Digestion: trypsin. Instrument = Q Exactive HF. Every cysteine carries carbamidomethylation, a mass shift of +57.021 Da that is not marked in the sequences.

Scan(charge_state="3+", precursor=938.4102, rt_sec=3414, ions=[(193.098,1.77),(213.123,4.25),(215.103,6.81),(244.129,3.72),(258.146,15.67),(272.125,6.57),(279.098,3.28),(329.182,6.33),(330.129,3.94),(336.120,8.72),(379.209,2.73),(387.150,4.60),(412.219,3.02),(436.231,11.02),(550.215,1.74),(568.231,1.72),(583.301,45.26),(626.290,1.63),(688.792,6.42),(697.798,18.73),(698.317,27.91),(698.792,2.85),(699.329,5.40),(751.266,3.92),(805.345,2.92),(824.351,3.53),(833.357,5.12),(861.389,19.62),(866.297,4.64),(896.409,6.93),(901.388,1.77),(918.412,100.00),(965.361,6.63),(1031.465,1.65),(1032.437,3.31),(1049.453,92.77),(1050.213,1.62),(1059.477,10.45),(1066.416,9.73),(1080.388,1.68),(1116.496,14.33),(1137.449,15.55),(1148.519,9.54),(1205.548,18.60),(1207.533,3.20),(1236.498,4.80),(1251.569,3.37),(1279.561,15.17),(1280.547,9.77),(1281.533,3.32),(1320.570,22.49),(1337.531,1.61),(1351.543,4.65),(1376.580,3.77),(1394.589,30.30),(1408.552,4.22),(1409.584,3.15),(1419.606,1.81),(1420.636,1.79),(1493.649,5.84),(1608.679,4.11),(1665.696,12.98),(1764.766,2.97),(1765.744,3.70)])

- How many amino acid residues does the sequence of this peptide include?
  Length: 26 residues.

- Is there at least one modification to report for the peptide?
  No, nothing to report.

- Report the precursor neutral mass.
  Subtract 1.00728 from the m/z and multiply the result by 3: 2812.209 Da.

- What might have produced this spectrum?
  #1 TGVATVDHDYGYDVDGVMGYDFGGFR (prob. 0.99)

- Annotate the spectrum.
  int(VD)	215.103
b3	258.146
int(VDG)	272.125
int(DY)	279.098
b4	329.182
int(DVD)	330.129
int(DYG)	336.120
y3	379.209
int(DVDG)	387.150
b5-H2O	412.219
y4	436.231
y5	583.301
b13-H2O(2+)	688.792
b13(2+)	697.798
b16-H2O(2+)	824.351
b16(2+)	833.357
y7	861.389
b9	896.409
y8-NH3	901.388
y8	918.412
y9	1049.453
b10	1059.477
b11	1116.496
y10	1148.519
y11	1205.548
a12	1251.569
b12	1279.561
y12	1320.570
b13-H2O	1376.580
b13	1394.589
b14	1493.649
b15	1608.679
b16	1665.696
b17	1764.766